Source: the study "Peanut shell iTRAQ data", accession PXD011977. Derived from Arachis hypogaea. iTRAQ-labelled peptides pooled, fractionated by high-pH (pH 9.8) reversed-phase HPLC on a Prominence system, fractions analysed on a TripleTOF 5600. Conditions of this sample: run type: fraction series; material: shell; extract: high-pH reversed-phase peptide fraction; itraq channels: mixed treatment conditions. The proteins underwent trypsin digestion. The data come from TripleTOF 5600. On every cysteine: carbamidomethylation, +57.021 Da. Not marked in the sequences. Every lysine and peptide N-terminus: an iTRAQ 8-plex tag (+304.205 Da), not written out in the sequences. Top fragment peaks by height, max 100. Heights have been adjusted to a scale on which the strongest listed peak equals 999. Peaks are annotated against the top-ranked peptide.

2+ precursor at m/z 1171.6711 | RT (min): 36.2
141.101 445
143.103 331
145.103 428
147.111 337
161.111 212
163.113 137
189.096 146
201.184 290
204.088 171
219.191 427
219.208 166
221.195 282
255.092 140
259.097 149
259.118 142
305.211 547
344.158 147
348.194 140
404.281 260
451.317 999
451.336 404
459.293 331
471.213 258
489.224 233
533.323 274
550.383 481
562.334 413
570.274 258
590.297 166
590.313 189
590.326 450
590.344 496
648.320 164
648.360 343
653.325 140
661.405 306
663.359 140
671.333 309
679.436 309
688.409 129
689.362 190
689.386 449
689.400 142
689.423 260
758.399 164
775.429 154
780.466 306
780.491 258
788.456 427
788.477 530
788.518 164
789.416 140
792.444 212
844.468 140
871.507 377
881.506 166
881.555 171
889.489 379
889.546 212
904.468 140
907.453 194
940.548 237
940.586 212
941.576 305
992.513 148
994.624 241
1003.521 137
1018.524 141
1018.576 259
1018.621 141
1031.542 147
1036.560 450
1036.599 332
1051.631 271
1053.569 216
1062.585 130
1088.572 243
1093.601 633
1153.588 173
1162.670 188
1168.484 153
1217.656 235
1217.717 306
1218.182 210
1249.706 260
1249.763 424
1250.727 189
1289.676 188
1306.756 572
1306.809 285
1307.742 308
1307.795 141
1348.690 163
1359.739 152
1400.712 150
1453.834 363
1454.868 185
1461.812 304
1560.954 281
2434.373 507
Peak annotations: y1+ = 451.317, y2+ = 550.383, y3+ = 679.436, y4+ = 780.466, y6+ = 994.624, y7+ = 1051.631, y9+ = 1249.706, y10+ = 1306.756, y11+ = 1453.834, b2+ = 459.293, b3+ = 590.326, b4+ = 689.400, b5+ = 788.456, b7+ = 1036.599, b8+ = 1093.601, b12+ = 1461.812, b6-H2O+ = 871.507, b7-H2O+ = 1018.576, a3+ = 562.334, a4+ = 661.405, precursor-H2O++ = 1162.670, internal VTF = 348.194, whole tag = 305.211
Proposed peptide: PGMVVTFGPTGLTTEVK
ID confidence: 99%
Modified residues: only the fixed ones; Molecular formula: C92[13C]14H176N24[15N]2O30S; Mass error: +4.3 ppm; Backbone bonds with an ion: 14 of 16; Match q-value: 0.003; Neutral mass: 2341.328 Da; Stretches of unproven order: P1-G2, P9-T10